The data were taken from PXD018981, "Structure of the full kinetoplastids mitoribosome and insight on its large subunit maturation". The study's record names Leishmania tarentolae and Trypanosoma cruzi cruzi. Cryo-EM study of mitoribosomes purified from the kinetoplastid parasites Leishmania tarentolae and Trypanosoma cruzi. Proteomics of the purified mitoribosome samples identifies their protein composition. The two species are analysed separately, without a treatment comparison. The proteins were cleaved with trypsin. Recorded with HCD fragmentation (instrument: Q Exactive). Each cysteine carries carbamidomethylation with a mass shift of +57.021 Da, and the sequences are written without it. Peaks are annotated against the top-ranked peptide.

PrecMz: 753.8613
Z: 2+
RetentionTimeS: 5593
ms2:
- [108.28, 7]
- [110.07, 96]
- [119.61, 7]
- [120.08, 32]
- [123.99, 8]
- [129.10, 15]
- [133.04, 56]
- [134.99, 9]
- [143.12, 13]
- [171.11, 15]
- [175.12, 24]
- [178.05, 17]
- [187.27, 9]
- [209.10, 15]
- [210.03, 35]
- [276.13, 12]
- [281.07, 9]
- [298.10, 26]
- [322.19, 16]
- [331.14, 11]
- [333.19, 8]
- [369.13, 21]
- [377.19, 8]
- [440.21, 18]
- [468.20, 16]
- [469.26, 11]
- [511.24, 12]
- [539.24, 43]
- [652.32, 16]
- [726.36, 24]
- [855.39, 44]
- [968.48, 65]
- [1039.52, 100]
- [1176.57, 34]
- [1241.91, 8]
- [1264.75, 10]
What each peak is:
175.12,y1
322.19,y2
469.26,y3
726.36,y5
855.39,y6
968.48,y7
1039.52,y8
1176.57,y9
171.11,b2
331.14,b3
468.20,b4
539.24,b5
652.32,b6
143.12,a2
440.21,a4
511.24,a5
209.10,internal HA
298.10,internal CH
369.13,internal ACH
110.07,Imm-H
120.08,Imm-F
133.04,Imm-C(cam)
Candidate peptides: {"VACHAIEQEFFR": 0.99}
Mods: only the fixed ones
Calculated monoisotopic mass: 1505.7085 Da
Matched intensity: 81%
Protein: Uncharacterized protein (LtaPh_3007100, A0A640KT46)
Protein positions: 120-131
Organism: Leishmania tarentolae
Observed mass: 1505.708 Da
Order taken from the database: V1-A2, Q8-E9